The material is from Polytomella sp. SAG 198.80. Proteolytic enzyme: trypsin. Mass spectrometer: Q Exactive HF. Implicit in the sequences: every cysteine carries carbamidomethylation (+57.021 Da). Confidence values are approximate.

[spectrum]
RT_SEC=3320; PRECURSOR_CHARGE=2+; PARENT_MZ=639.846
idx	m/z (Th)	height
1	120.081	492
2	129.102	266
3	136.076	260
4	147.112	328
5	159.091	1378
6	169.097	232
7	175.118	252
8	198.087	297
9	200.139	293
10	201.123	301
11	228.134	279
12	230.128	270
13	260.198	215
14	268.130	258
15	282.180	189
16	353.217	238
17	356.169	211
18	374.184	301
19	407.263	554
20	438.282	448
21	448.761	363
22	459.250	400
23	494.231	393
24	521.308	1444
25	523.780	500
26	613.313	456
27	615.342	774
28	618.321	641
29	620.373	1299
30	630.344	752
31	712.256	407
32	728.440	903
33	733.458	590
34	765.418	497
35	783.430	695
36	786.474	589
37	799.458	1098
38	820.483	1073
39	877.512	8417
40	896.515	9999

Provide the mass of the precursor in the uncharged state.
1277.677 Da [(m/z − 1.00728) × 2].

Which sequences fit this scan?
GSAWGSLVNFLK
Probability correct: 0.99

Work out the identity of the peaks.
Imm-F: 120.081
y1-H2O: 129.102
y1: 147.112
Imm-W: 159.091
b3-H2O: 198.087
internal SL: 201.123
y2: 260.198
y3: 407.263
y4: 521.308
y9-NH3^2+: 523.780
y5: 620.373
y6: 733.458
y7: 820.483
y8: 877.512

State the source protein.
Uncharacterized protein (PPAR00522_LOCUS9424, A0A7S0YCR5, Polytomella parva), residues 161 to 172.

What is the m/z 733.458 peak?
The signal at m/z 733.458 is annotated y6: the last 6 residues (LVNFLK), charge 1+.

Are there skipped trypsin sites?
No missed sites.

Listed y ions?
y1, y2, y3, y4, y5, y6, y7 and y8.